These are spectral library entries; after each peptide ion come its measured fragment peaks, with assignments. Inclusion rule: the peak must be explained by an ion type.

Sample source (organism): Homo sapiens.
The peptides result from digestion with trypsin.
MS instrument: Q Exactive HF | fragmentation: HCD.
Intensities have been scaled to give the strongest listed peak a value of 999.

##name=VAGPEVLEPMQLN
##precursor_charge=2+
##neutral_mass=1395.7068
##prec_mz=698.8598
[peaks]
133.061; 999 = y1 / 228.134; 206 = b3 / 229.118; 522 = y2-NH3 / 246.144; 407 = y2 /
284.123; 208 = internal GPE / 326.170; 254 = internal PEV / 342.202; 151 = internal EVL / 356.192; 156 = y3-H2O /
357.157; 821 = internal PMQ / 454.228; 371 = b5 / 553.299; 238 = b6 / 585.271; 151 = y5-NH3 /
602.294; 316 = y5 / 666.382; 199 = b7 / 795.424; 511 = b8 / 1023.516; 284 = b10
Match confidence: high, 99%

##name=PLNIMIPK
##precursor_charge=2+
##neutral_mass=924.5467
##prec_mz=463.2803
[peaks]
129.102; 344 = y1-H2O / 130.086; 105 = y1-NH3 / 147.113; 263 = y1 / 183.149; 682 = a2 /
211.143; 211 = b2 / 226.154; 208 = y2-H2O / 244.165; 999 = y2 / 325.186; 320 = b3 /
341.217; 155 = internal LNI / 357.249; 63 = y3 / 359.174; 386 = internal NIM / 410.275; 117 = a4 /
438.270; 265 = b4 / 472.256; 143 = internal LNIM / 552.283; 57 = b5-NH3 / 569.309; 145 = b5 /
601.374; 63 = y5 / 715.414; 146 = y6 / 828.498; 77 = y7
Match confidence: high, 99%